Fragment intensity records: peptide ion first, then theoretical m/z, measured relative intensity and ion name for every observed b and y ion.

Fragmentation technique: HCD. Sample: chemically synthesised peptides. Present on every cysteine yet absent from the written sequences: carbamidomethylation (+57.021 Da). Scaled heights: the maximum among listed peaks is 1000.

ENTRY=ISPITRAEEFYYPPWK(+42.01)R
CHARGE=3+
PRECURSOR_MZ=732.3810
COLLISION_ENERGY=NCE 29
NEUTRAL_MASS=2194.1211
m/z: 725.409 int: 1000 label: y5
m/z: 363.208 int: 660 label: y5++
m/z: 998.010 int: 430 label: y15++
m/z: 628.357 int: 350 label: y4
m/z: 888.473 int: 170 label: y6
m/z: 1307.663 int: 130 label: b11
m/z: 314.682 int: 100 label: y4++
m/z: 1144.600 int: 100 label: b10
m/z: 201.123 int: 90 label: b2
m/z: 1041.526 int: 80 label: y16++
m/z: 1470.726 int: 80 label: b12
m/z: 997.531 int: 60 label: b9
m/z: 444.740 int: 40 label: y6++
m/z: 1051.536 int: 40 label: y7
m/z: 175.119 int: 30 label: y1
m/z: 572.803 int: 30 label: b10++
m/z: 892.941 int: 30 label: y13++
m/z: 499.269 int: 20 label: b9++
m/z: 531.304 int: 20 label: y3
m/z: 949.483 int: 20 label: y14++
m/z: 345.224 int: 10 label: y2
m/z: 654.335 int: 10 label: b11++
$$$$

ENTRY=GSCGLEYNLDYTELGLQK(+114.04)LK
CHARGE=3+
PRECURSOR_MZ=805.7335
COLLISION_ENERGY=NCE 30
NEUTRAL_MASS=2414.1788
m/z: 800.499 int: 1000 label: y6
m/z: 913.583 int: 400 label: y7
m/z: 1042.625 int: 250 label: y8
m/z: 630.393 int: 240 label: y4
m/z: 1143.673 int: 240 label: y9
m/z: 502.335 int: 210 label: y3
m/z: 743.477 int: 190 label: y5
m/z: 1421.763 int: 140 label: y11
m/z: 1306.737 int: 130 label: y10
m/z: 475.197 int: 120 label: b5
m/z: 147.113 int: 100 label: y1
m/z: 260.197 int: 100 label: y2
m/z: 906.481 int: 90 label: y14++
m/z: 362.113 int: 80 label: b4
m/z: 457.295 int: 80 label: y7++
m/z: 604.240 int: 80 label: b6
m/z: 971.002 int: 70 label: y15++
m/z: 145.061 int: 60 label: b2
m/z: 305.091 int: 60 label: b3
m/z: 881.346 int: 60 label: b8
m/z: 1109.457 int: 60 label: b10
m/z: 767.303 int: 50 label: b7
m/z: 824.949 int: 50 label: y13++
m/z: 1056.055 int: 50 label: y17++
m/z: 767.927 int: 40 label: y12++
m/z: 572.340 int: 30 label: y9++
m/z: 653.872 int: 30 label: y10++
m/z: 994.430 int: 30 label: b9
m/z: 1534.848 int: 30 label: y12
m/z: 372.242 int: 20 label: y5++
m/z: 400.753 int: 20 label: y6++
m/z: 711.385 int: 20 label: y11++
m/z: 1027.544 int: 20 label: y16++
m/z: 1648.891 int: 20 label: y13
m/z: 521.816 int: 10 label: y8++
m/z: 1272.520 int: 10 label: b11
m/z: 1502.610 int: 10 label: b13
$$$$

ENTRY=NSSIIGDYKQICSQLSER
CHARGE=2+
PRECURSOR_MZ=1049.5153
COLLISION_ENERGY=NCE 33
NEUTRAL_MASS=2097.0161
m/z: 1120.542 int: 1000 label: y9
m/z: 879.399 int: 870 label: y7
m/z: 992.483 int: 739 label: y8
m/z: 202.082 int: 696 label: b2
m/z: 1583.748 int: 652 label: y13
m/z: 1248.636 int: 565 label: y10
m/z: 1411.700 int: 478 label: y11
m/z: 848.920 int: 435 label: y14++
m/z: 402.198 int: 391 label: b4
m/z: 175.119 int: 348 label: y1
m/z: 289.114 int: 348 label: b3
m/z: 719.368 int: 261 label: y6
m/z: 792.378 int: 261 label: y13++
m/z: 504.278 int: 217 label: y4
m/z: 706.354 int: 217 label: y11++
m/z: 948.978 int: 217 label: y16++
m/z: 1696.832 int: 217 label: y14
m/z: 391.194 int: 174 label: y3
m/z: 515.282 int: 130 label: b5
m/z: 905.462 int: 87 label: y15++
m/z: 1106.548 int: 87 label: b10
m/z: 1526.727 int: 87 label: y12
m/z: 304.162 int: 43 label: y2
$$$$

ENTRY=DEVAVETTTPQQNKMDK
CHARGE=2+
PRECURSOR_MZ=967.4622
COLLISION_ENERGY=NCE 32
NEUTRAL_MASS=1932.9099
m/z: 415.182 int: 1000 label: b4
m/z: 988.488 int: 880 label: y8
m/z: 344.145 int: 810 label: b3
m/z: 245.077 int: 660 label: b2
m/z: 1291.631 int: 300 label: y11
m/z: 1420.674 int: 280 label: y12
m/z: 514.251 int: 240 label: b5
m/z: 1089.536 int: 240 label: y9
m/z: 1190.583 int: 220 label: y10
m/z: 760.375 int: 140 label: y13++
m/z: 845.427 int: 140 label: y15++
m/z: 262.140 int: 120 label: y2
m/z: 635.318 int: 120 label: y5
m/z: 795.893 int: 120 label: y14++
m/z: 643.293 int: 110 label: b6
m/z: 393.180 int: 100 label: y3
m/z: 710.840 int: 90 label: y12++
m/z: 763.377 int: 90 label: y6
m/z: 147.113 int: 80 label: y1
m/z: 521.275 int: 70 label: y4
m/z: 744.341 int: 70 label: b7
m/z: 1519.742 int: 70 label: y13
m/z: 494.748 int: 60 label: y8++
m/z: 646.319 int: 30 label: y11++
m/z: 1590.779 int: 20 label: y14
$$$$

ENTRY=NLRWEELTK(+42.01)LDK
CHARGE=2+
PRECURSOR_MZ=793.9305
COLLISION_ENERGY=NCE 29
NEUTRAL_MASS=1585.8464
m/z: 1212.637 int: 1000 label: b9
m/z: 262.140 int: 830 label: y2
m/z: 1440.748 int: 660 label: b11
m/z: 1325.721 int: 640 label: b10
m/z: 375.224 int: 540 label: y3
m/z: 147.113 int: 520 label: y1
m/z: 941.484 int: 500 label: b7
m/z: 1042.532 int: 480 label: b8
m/z: 828.400 int: 380 label: b6
m/z: 545.329 int: 310 label: y4
m/z: 1203.626 int: 250 label: y9
m/z: 606.822 int: 220 label: b9++
m/z: 646.377 int: 220 label: y5
m/z: 699.357 int: 220 label: b5
m/z: 759.461 int: 210 label: y6
m/z: 384.235 int: 170 label: b3
m/z: 888.504 int: 70 label: y7
m/z: 1017.546 int: 70 label: y8
m/z: 228.134 int: 50 label: b2
$$$$

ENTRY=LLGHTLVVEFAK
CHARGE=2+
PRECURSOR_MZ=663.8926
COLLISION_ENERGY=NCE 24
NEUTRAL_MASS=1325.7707
m/z: 550.809 int: 1000 label: y10++
m/z: 522.303 int: 510 label: b5
m/z: 607.351 int: 400 label: y11++
m/z: 906.529 int: 370 label: y8
m/z: 147.113 int: 270 label: y1
m/z: 1100.610 int: 250 label: y10
m/z: 421.256 int: 230 label: b4
m/z: 805.482 int: 190 label: y7
m/z: 365.218 int: 170 label: y3
m/z: 218.150 int: 160 label: y2
m/z: 692.398 int: 160 label: y6
m/z: 593.329 int: 140 label: y5
m/z: 227.175 int: 130 label: b2
m/z: 962.567 int: 120 label: b9
m/z: 494.261 int: 110 label: y4
m/z: 635.388 int: 110 label: b6
m/z: 734.456 int: 90 label: b7
m/z: 1180.672 int: 70 label: b11
m/z: 1109.635 int: 60 label: b10
m/z: 833.524 int: 50 label: b8
m/z: 481.787 int: 30 label: b9++
m/z: 284.197 int: 20 label: b3
m/z: 555.321 int: 20 label: b10++
m/z: 1043.588 int: 20 label: y9
m/z: 590.840 int: 10 label: b11++
$$$$

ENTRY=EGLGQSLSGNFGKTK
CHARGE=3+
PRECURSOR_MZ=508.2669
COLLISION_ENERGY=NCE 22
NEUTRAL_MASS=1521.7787
m/z: 519.783 int: 1000 label: y10++
m/z: 612.323 int: 810 label: y12++
m/z: 583.812 int: 280 label: y11++
m/z: 419.725 int: 240 label: y8++
m/z: 476.267 int: 160 label: y9++
m/z: 668.865 int: 100 label: y13++
m/z: 838.442 int: 60 label: y8
m/z: 376.208 int: 50 label: y7++
m/z: 697.375 int: 50 label: y14++
m/z: 187.071 int: 30 label: b2
m/z: 433.277 int: 20 label: y4
m/z: 751.410 int: 20 label: y7
m/z: 248.160 int: 10 label: y2
m/z: 580.345 int: 10 label: y5
$$$$

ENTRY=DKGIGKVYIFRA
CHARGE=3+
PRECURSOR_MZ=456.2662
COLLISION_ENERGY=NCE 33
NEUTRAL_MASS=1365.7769
m/z: 669.372 int: 1000 label: y5
m/z: 506.309 int: 580 label: y4
m/z: 393.224 int: 430 label: y3
m/z: 562.335 int: 380 label: y10++
m/z: 768.440 int: 330 label: y6
m/z: 599.351 int: 160 label: b6
m/z: 477.282 int: 130 label: y8++
m/z: 244.129 int: 100 label: b2
m/z: 414.235 int: 80 label: b4
m/z: 953.557 int: 80 label: y8
m/z: 301.151 int: 70 label: b3
m/z: 349.713 int: 60 label: b7++
m/z: 448.771 int: 50 label: y7++
m/z: 471.256 int: 50 label: b5
m/z: 246.156 int: 40 label: y2
m/z: 533.824 int: 40 label: y9++
m/z: 698.420 int: 40 label: b7
m/z: 335.190 int: 30 label: y5++
m/z: 431.245 int: 20 label: b8++
m/z: 896.535 int: 20 label: y7
m/z: 300.179 int: 10 label: b6++
$$$$

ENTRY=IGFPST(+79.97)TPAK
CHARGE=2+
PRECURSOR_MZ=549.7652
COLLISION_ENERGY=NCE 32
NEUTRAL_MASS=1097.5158
m/z: 391.178 int: 1000 label: y7++
m/z: 781.349 int: 790 label: y7
m/z: 171.113 int: 280 label: b2
m/z: 315.203 int: 270 label: y3
m/z: 985.439 int: 250 label: y9
m/z: 464.712 int: 180 label: y8++
m/z: 147.113 int: 140 label: y1
m/z: 416.250 int: 140 label: y4
m/z: 318.181 int: 100 label: b3
m/z: 928.418 int: 50 label: y8
$$$$

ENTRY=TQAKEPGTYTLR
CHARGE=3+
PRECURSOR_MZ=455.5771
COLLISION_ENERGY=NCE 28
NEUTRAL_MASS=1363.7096
m/z: 807.436 int: 1000 label: y7
m/z: 552.314 int: 630 label: y4
m/z: 389.251 int: 580 label: y3
m/z: 568.309 int: 570 label: y10++
m/z: 230.114 int: 440 label: b2
m/z: 936.479 int: 290 label: y8
m/z: 653.362 int: 240 label: y5
m/z: 404.222 int: 220 label: y7++
m/z: 710.383 int: 190 label: y6
m/z: 558.288 int: 170 label: b5
m/z: 288.203 int: 120 label: y2
m/z: 175.119 int: 100 label: y1
m/z: 276.661 int: 100 label: y4++
m/z: 532.790 int: 100 label: y9++
m/z: 712.362 int: 90 label: b7
m/z: 301.151 int: 70 label: b3
m/z: 813.410 int: 70 label: b8
m/z: 632.338 int: 60 label: y11++
m/z: 327.184 int: 40 label: y5++
m/z: 407.209 int: 40 label: b8++
m/z: 356.685 int: 30 label: b7++
m/z: 328.174 int: 10 label: b6++
$$$$

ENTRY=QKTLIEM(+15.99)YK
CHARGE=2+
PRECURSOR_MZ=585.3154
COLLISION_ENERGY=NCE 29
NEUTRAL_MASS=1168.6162
m/z: 913.470 int: 1000 label: y7
m/z: 586.254 int: 290 label: y4
m/z: 699.338 int: 280 label: y5
m/z: 812.422 int: 240 label: y6
m/z: 147.113 int: 230 label: y1
m/z: 512.263 int: 220 label: b8++
m/z: 257.161 int: 190 label: b2
m/z: 457.212 int: 160 label: y3
m/z: 310.176 int: 140 label: y2
m/z: 1023.518 int: 120 label: b8
m/z: 471.293 int: 80 label: b4
m/z: 358.208 int: 70 label: b3
m/z: 584.377 int: 70 label: b5
m/z: 713.419 int: 70 label: b6
m/z: 860.455 int: 30 label: b7
$$$$

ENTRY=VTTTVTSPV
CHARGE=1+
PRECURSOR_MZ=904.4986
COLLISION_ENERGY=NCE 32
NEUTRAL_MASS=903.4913
m/z: 215.139 int: 1000 label: y2
m/z: 403.219 int: 531 label: y4
m/z: 201.123 int: 469 label: b2
m/z: 302.171 int: 391 label: y3
m/z: 502.287 int: 156 label: y5
m/z: 603.335 int: 109 label: y6
m/z: 690.367 int: 109 label: b7
$$$$